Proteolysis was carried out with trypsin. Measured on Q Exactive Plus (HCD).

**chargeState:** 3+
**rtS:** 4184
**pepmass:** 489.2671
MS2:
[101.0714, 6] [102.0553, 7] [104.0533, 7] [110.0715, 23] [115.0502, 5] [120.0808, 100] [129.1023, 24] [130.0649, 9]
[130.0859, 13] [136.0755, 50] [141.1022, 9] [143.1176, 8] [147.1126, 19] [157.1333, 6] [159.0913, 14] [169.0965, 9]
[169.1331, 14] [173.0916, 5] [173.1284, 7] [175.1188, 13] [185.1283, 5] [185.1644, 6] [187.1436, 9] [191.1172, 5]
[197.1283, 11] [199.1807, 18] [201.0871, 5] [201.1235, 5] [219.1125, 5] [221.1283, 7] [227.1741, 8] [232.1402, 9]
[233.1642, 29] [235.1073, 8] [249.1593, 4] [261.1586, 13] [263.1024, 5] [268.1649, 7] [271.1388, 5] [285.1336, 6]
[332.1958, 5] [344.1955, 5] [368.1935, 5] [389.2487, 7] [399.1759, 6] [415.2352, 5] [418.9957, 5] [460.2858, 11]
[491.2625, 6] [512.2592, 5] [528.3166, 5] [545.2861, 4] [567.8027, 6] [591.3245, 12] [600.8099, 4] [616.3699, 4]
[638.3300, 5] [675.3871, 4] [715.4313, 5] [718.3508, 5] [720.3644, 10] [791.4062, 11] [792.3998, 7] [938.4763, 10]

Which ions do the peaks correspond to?
147.1126 y1 +K | 389.2487 y2 +K[+114.0429] | 460.2858 y3 +A | 591.3245 y4 +M | 720.3644 y5 +E | 791.4062 y6 +A | 938.4763 y7 +F | 567.8027 y9^2+ +PV | 261.1586 b2 +FI | 332.1958 b3 +A | 528.3166 b5 +PV | 675.3871 b6 +F | 129.1023 y1-H2O | 130.0859 y1-NH3 | 233.1642 a2 | 268.1649 internal-APV | 344.1955 internal-PVF | 415.2352 internal-APVF | 102.0553 imm E | 104.0533 imm M | 120.0808 imm F

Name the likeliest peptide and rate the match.
FIAPVFAEMAK[+114.0429]K (high)